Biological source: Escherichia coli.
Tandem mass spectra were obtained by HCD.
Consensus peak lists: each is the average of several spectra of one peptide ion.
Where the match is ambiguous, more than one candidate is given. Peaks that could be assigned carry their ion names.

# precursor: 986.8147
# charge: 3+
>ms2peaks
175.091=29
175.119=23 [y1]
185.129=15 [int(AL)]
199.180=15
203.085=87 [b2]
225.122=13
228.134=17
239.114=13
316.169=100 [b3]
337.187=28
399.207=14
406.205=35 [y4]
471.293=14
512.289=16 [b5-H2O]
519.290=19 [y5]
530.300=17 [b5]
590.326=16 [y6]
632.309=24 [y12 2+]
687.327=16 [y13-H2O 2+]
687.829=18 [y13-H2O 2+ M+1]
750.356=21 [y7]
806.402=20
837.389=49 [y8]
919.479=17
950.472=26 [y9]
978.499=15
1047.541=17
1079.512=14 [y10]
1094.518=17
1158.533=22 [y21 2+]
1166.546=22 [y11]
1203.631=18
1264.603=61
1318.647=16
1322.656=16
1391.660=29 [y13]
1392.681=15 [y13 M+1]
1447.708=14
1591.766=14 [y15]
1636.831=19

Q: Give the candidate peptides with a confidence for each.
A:
  MALITLESQENHSIQPSELSC(cam)ALGSSR - 99%

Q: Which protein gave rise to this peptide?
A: Transcriptional repressor MprA (mprA, P0ACR9), residues 59 to 85.

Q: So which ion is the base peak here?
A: The m/z 316.169 peak is b3, meaning the first 3 residues (MAL), charge 1+.